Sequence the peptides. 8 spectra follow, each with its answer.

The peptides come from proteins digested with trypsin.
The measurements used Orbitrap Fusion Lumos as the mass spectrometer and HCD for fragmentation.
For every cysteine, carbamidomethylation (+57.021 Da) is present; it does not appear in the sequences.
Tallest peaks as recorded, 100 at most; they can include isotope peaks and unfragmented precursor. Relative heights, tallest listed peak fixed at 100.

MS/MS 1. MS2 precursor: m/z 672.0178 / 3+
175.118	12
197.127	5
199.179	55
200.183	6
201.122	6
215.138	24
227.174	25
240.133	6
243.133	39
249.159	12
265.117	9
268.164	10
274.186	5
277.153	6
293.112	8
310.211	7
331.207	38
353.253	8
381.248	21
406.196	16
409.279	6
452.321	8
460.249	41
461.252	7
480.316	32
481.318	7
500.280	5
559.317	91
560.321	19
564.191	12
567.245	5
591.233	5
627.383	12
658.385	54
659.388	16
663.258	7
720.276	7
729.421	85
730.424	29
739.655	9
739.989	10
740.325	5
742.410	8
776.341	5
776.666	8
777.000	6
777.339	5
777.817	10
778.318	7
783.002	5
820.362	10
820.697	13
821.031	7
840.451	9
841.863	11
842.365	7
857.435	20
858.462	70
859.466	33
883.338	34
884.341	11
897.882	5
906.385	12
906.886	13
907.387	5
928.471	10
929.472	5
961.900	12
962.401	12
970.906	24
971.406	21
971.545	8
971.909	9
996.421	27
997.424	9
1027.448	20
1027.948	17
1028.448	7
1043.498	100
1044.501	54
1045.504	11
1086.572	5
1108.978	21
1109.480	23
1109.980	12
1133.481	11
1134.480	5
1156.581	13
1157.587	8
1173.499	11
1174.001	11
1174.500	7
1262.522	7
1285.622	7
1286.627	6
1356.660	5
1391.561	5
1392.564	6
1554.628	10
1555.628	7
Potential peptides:
1. APVIVFDDADIEAVVEGVR (prob. 99%)
Cleavages seen: 16 of 18
Peaks accounted for: [(175.12, "y1"), (197.13, "PV internal"), (215.14, "IE-CO internal"), (243.13, "IE internal"), (268.16, "b3"), (274.19, "y2"), (310.21, "PVI internal"), (331.21, "y3"), (353.25, "a4"), (381.25, "b4"), (409.28, "PVIV internal"), (452.32, "a5"), (460.25, "y4"), (461.25, "y4 iso1"), (480.32, "b5"), (481.32, "b5 iso1"), (559.32, "y5"), (560.32, "y5 iso1"), (627.38, "b6"), (658.39, "y6"), (659.39, "y6 iso1"), (729.42, "y7"), (730.42, "y7 iso1"), (742.41, "b7"), (840.45, "y8-H2O"), (857.44, "b8"), (858.46, "y8"), (859.47, "y8 iso1"), (928.47, "b9"), (929.47, "b9 iso1"), (971.55, "y9"), (1043.50, "b10"), (1044.50, "b10 iso1"), (1045.50, "b10 iso2"), (1086.57, "y10"), (1156.58, "b11"), (1157.59, "b11 iso1"), (1285.62, "b12"), (1286.63, "b12 iso1"), (1356.66, "b13")]

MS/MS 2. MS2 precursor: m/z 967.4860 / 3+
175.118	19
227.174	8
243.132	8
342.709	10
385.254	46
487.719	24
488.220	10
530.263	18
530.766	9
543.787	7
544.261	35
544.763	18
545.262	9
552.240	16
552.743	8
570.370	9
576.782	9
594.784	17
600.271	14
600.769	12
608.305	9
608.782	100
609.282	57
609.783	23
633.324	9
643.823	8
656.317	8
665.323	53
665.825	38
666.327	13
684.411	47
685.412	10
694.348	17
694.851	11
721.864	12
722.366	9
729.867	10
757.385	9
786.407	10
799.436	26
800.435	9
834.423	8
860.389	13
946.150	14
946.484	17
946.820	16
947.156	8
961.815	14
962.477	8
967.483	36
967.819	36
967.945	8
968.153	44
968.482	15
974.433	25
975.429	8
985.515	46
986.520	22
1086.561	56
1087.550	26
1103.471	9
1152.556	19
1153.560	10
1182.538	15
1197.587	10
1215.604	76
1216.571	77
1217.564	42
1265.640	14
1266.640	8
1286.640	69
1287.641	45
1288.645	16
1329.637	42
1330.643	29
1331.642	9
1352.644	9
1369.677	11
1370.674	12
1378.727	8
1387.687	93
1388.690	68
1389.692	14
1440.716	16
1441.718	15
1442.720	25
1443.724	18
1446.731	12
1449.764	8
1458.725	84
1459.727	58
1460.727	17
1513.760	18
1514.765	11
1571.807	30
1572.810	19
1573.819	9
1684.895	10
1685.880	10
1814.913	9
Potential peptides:
1. IADRM(+15.99)EQNLELLATAETWDNGKPIR (prob. 99%)
Cleavages seen: 16 of 24
Peaks accounted for: [(175.12, "y1"), (227.17, "LL internal"), (243.13, "LE internal"), (342.71, "y6²⁺"), (385.25, "y3"), (487.72, "b8²⁺"), (488.22, "b8²⁺ iso1"), (543.79, "y9²⁺"), (544.26, "b9²⁺"), (544.76, "b9²⁺ iso1"), (545.26, "b9²⁺ iso2"), (570.37, "y5"), (600.27, "b10-NH3²⁺"), (600.77, "b10-NH3²⁺ iso1"), (608.31, "y10²⁺"), (608.78, "b10²⁺"), (609.28, "b10²⁺ iso1"), (609.78, "b10²⁺ iso2"), (643.82, "y11²⁺"), (656.32, "b11-H2O²⁺"), (665.32, "b11²⁺"), (665.83, "b11²⁺ iso1"), (666.33, "b11²⁺ iso2"), (684.41, "y6"), (685.41, "y6 iso1"), (694.35, "y12²⁺"), (694.85, "y12²⁺ iso1"), (721.86, "b12²⁺"), (722.37, "b12²⁺ iso1"), (729.87, "y13²⁺"), (757.39, "b13²⁺"), (786.41, "y14²⁺"), (799.44, "y7"), (800.44, "y7 iso1"), (834.42, "b15-H2O²⁺"), (860.39, "b7"), (946.15, "prec-CH4SO³⁺"), (946.48, "prec-CH4SO³⁺ iso1"), (946.82, "prec-CH4SO³⁺ iso2"), (947.16, "prec-CH4SO³⁺ iso3"), (961.82, "prec-NH3³⁺"), (967.48, "prec³⁺"), (967.82, "prec³⁺ iso1"), (968.15, "prec³⁺ iso2"), (968.48, "prec³⁺ iso3"), (974.43, "b8"), (975.43, "b8 iso1"), (985.52, "y8"), (986.52, "y8 iso1"), (1086.56, "y9"), (1152.56, "b10-CH4SO"), (1153.56, "b10-CH4SO iso1"), (1197.59, "y10-H2O"), (1215.60, "y10"), (1265.64, "b11-CH4SO"), (1266.64, "b11-CH4SO iso1"), (1286.64, "y11"), (1287.64, "y11 iso1"), (1288.65, "y11 iso2"), (1329.64, "b11"), (1330.64, "b11 iso1"), (1331.64, "b11 iso2"), (1369.68, "y12-H2O"), (1370.67, "y12-NH3"), (1378.73, "b12-CH4SO"), (1387.69, "y12"), (1388.69, "y12 iso1"), (1389.69, "y12 iso2"), (1440.72, "y13-H2O"), (1441.72, "y13-H2O iso1"), (1442.72, "b12"), (1443.72, "b12 iso1"), (1449.76, "b13-CH4SO"), (1458.73, "y13"), (1459.73, "y13 iso1"), (1460.73, "y13 iso2"), (1513.76, "b13"), (1514.77, "b13 iso1"), (1571.81, "y14"), (1572.81, "y14 iso1"), (1573.82, "y14 iso2"), (1684.90, "y15")]

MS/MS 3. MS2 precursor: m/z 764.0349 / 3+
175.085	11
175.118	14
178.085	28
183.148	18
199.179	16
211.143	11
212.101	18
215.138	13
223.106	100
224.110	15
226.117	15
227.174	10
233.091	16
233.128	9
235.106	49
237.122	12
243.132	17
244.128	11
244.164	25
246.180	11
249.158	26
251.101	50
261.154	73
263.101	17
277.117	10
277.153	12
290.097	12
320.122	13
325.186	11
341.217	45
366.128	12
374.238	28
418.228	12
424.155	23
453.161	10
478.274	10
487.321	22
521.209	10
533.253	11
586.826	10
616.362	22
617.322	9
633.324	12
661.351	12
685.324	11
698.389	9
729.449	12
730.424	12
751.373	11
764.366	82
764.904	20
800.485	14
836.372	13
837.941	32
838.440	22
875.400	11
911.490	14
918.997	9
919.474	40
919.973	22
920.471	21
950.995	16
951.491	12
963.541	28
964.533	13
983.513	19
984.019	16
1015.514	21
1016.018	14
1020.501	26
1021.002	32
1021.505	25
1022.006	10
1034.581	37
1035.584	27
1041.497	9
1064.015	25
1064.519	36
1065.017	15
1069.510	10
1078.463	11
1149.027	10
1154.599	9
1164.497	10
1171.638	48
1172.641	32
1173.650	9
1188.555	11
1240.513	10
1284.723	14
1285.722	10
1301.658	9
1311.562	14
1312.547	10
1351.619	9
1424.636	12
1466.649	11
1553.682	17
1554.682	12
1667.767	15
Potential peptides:
1. YSSDYFDQLHAYAIELINK (prob. 99%)
Cleavages seen: 14 of 18
Peaks accounted for: [(199.18, "LI-CO internal"), (215.14, "IE-CO internal"), (223.11, "a2"), (224.11, "a2 iso1"), (227.17, "LI internal"), (233.09, "b2-H2O"), (235.11, "AY internal"), (243.13, "IE internal"), (244.13, "y2-NH3"), (244.16, "y4²⁺"), (251.10, "b2"), (261.15, "y2"), (263.10, "FD internal"), (290.10, "SSD internal"), (320.12, "b3-H2O"), (341.22, "LIN internal"), (366.13, "SDY internal"), (374.24, "y3"), (453.16, "b4"), (487.32, "y4"), (616.36, "y5"), (729.45, "y6"), (800.49, "y7"), (837.94, "y14²⁺"), (838.44, "y14²⁺ iso1"), (919.47, "y15²⁺"), (919.97, "y15²⁺ iso1"), (920.47, "y15²⁺ iso2"), (963.54, "y8"), (1020.50, "y17²⁺"), (1021.00, "y17²⁺ iso1"), (1021.51, "y17²⁺ iso2"), (1022.01, "y17²⁺ iso3"), (1034.58, "y9"), (1035.58, "y9 iso1"), (1064.02, "y18²⁺"), (1064.52, "y18²⁺ iso1"), (1065.02, "y18²⁺ iso2"), (1171.64, "y10"), (1172.64, "y10 iso1"), (1173.65, "y10 iso2"), (1284.72, "y11"), (1285.72, "y11 iso1")]

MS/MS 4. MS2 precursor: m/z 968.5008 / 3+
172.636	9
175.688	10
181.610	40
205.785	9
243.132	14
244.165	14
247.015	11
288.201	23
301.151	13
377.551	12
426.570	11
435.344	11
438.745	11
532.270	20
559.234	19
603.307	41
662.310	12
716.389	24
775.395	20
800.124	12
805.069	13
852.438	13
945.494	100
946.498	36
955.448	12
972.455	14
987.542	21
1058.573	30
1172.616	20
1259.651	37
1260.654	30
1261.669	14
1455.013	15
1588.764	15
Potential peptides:
1. IEGTQFVLVSLENDVSNITQIADELR (prob. 90%)
Cleavages seen: 11 of 25
Peaks accounted for: [(243.13, "b2"), (288.20, "y2"), (301.15, "VSN internal"), (532.27, "y4"), (603.31, "y5"), (716.39, "y6"), (775.40, "b7"), (945.49, "y8"), (946.50, "y8 iso1"), (987.54, "b9"), (1058.57, "y9"), (1172.62, "y10"), (1259.65, "y11"), (1260.65, "y11 iso1")]

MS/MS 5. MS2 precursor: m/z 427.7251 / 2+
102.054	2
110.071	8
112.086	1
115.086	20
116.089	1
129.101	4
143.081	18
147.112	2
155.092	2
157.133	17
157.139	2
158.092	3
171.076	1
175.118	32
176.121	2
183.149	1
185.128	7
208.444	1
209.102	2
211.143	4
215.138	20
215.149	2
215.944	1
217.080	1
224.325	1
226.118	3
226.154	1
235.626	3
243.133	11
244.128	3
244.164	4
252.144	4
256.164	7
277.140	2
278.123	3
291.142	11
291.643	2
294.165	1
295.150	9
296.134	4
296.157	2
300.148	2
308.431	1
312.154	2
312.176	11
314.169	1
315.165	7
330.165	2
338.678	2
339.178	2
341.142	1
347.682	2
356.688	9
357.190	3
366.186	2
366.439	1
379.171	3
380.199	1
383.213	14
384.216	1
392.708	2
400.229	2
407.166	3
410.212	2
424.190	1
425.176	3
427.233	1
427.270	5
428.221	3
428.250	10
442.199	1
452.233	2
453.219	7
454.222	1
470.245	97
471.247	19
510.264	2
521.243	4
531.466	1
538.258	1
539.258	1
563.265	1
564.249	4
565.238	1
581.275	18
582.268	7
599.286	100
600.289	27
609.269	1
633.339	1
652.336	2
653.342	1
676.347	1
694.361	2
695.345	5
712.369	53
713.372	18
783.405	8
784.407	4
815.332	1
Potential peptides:
1. AALESAHR (prob. 99%)
Cleavages seen: 7 of 7
Protein: Ninein (Nin, Q61043)
Peaks accounted for: [(102.05, "Imm-E"), (110.07, "Imm-H"), (112.09, "Imm-R-NH3"), (115.09, "a2"), (116.09, "a2 iso1"), (143.08, "b2"), (157.13, "AL-CO internal"), (158.09, "y1-NH3"), (175.12, "y1"), (176.12, "y1 iso1"), (185.13, "AL internal"), (209.10, "AH internal"), (215.14, "LE-CO internal"), (217.08, "ES internal"), (235.63, "y4²⁺"), (243.13, "LE internal"), (256.16, "b3"), (278.12, "SAH-H2O internal"), (291.14, "y5-H2O²⁺"), (291.64, "y5-H2O²⁺ iso1"), (294.17, "y2-H2O"), (295.15, "y2-NH3"), (296.13, "SAH internal"), (296.16, "ALE-H2O internal"), (300.15, "y5²⁺"), (312.15, "LES-H2O internal"), (312.18, "y2"), (314.17, "ALE internal"), (330.17, "LES internal"), (347.68, "y6-H2O²⁺"), (356.69, "y6²⁺"), (357.19, "y6²⁺ iso1"), (366.19, "y3-NH3"), (383.21, "y3"), (384.22, "y3 iso1"), (425.18, "ESAH internal"), (452.23, "y4-H2O"), (453.22, "y4-NH3"), (454.22, "y4-NH3 iso1"), (470.25, "y4"), (471.25, "y4 iso1"), (581.28, "y5-H2O"), (599.29, "y5"), (600.29, "y5 iso1"), (694.36, "y6-H2O"), (695.35, "y6-NH3"), (712.37, "y6"), (713.37, "y6 iso1"), (783.41, "y7"), (784.41, "y7 iso1")]

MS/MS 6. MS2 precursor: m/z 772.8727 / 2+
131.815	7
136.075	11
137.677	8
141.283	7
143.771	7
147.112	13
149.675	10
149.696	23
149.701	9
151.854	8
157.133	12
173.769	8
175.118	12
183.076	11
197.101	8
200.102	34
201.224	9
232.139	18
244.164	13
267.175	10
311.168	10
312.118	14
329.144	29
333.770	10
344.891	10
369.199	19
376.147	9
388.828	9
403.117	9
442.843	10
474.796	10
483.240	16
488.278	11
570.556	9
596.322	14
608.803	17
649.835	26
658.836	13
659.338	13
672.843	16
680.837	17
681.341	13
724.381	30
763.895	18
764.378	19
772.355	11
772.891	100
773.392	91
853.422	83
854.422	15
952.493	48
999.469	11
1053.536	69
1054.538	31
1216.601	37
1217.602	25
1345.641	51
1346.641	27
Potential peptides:
1. AQEYTVEQLNHGR (prob. 99%)
Cleavages seen: 11 of 12
Peaks accounted for: [(136.08, "Imm-Y"), (175.12, "y1"), (183.08, "b2-NH3"), (200.10, "b2"), (232.14, "y2"), (312.12, "b3-NH3"), (329.14, "b3"), (369.20, "y3"), (483.24, "y4"), (596.32, "y5"), (608.80, "y10²⁺"), (724.38, "y6"), (853.42, "y7"), (854.42, "y7 iso1"), (952.49, "y8"), (1053.54, "y9"), (1054.54, "y9 iso1"), (1216.60, "y10"), (1217.60, "y10 iso1"), (1345.64, "y11"), (1346.64, "y11 iso1")]

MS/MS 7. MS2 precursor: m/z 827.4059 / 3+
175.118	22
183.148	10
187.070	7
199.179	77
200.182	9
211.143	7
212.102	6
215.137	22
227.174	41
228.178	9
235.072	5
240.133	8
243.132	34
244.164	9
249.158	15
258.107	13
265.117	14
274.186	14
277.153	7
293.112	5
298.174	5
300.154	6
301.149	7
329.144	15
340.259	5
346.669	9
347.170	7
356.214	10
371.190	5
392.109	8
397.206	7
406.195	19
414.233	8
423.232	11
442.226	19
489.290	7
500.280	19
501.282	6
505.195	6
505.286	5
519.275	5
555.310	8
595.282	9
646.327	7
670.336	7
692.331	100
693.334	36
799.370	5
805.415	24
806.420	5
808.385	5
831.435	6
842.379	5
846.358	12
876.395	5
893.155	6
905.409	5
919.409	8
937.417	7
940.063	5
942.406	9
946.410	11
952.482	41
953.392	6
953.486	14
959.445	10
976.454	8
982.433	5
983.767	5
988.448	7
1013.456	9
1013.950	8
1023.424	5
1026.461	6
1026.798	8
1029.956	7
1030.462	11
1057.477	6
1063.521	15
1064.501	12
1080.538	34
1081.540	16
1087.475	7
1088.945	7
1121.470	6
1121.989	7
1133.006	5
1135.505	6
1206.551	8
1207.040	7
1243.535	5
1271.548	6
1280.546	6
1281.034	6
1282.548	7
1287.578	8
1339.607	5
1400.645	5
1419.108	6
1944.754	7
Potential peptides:
1. ADAALLDEM(+15.99)INNIQFIPGDFTR (prob. 99%)
Cleavages seen: 16 of 21
Peaks accounted for: [(175.12, "y1"), (187.07, "b2"), (258.11, "b3"), (301.15, "a4"), (329.14, "b4"), (346.67, "y6²⁺"), (347.17, "y6²⁺ iso1"), (371.19, "DAAL internal"), (392.11, "DEM(+15.99) internal"), (414.23, "a5"), (423.23, "y3"), (442.23, "b5"), (505.20, "LDEM(+15.99) internal"), (555.31, "b6"), (595.28, "y5"), (670.34, "b7"), (692.33, "y6"), (693.33, "y6 iso1"), (799.37, "b8"), (805.42, "y7"), (806.42, "y7 iso1"), (946.41, "b9"), (952.48, "y8"), (953.49, "y8 iso1"), (1063.52, "y9-NH3"), (1080.54, "y9"), (1081.54, "y9 iso1"), (1287.58, "b12")]

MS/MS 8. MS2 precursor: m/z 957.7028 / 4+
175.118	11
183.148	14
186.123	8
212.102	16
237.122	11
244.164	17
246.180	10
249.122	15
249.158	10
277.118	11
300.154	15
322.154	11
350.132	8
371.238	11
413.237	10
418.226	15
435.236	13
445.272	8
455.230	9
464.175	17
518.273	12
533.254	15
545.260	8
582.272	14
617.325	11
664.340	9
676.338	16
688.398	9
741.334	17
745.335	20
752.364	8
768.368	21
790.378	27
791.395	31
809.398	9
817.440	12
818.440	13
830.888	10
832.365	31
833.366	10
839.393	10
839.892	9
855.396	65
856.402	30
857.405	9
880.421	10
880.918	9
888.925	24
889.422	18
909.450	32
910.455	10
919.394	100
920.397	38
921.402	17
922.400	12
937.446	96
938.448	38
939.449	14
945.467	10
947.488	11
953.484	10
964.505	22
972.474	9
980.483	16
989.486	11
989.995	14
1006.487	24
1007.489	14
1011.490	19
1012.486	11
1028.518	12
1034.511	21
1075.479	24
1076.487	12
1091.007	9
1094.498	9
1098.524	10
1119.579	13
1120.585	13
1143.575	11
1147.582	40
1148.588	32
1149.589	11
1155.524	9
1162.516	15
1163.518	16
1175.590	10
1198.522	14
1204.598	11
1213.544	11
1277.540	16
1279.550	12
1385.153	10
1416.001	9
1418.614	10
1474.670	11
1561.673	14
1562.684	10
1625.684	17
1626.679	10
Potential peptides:
1. GRYEGIGGFPIGTQEDVLSLISGGFDSGVSSYM(+15.99)LM(+15.99)R (prob. 99%)
Cleavages seen: 19 of 35
Peaks accounted for: [(175.12, "y1"), (300.15, "EGI internal"), (322.15, "y2"), (350.13, "YEG internal"), (371.24, "y3-CH4SO"), (435.24, "y3"), (518.27, "y4-CH4SO"), (582.27, "y4"), (676.34, "b6"), (745.34, "y5"), (768.37, "y6-CH4SO"), (790.38, "b8"), (832.37, "y6"), (833.37, "y6 iso1"), (839.39, "b16²⁺"), (839.89, "b16²⁺ iso1"), (855.40, "y7-CH4SO"), (856.40, "y7-CH4SO iso1"), (857.41, "y7-CH4SO iso2"), (880.42, "b17-NH3²⁺"), (880.92, "b17-NH3²⁺ iso1"), (888.93, "b17²⁺"), (889.42, "b17²⁺ iso1"), (909.45, "a9"), (910.46, "a9 iso1"), (919.39, "y7"), (920.40, "y7 iso1"), (921.40, "y7 iso2"), (922.40, "y7 iso3"), (937.45, "b9"), (938.45, "b9 iso1"), (939.45, "b9 iso2"), (945.47, "b18²⁺"), (1011.49, "y9-CH4SO"), (1012.49, "y9-CH4SO iso1"), (1075.48, "y9"), (1076.49, "y9 iso1"), (1098.52, "y10-CH4SO"), (1147.58, "b11"), (1148.59, "b11 iso1"), (1149.59, "b11 iso2"), (1162.52, "y10"), (1163.52, "y10 iso1"), (1204.60, "b12"), (1213.54, "y11-CH4SO"), (1277.54, "y11"), (1625.68, "y15"), (1626.68, "y15 iso1")]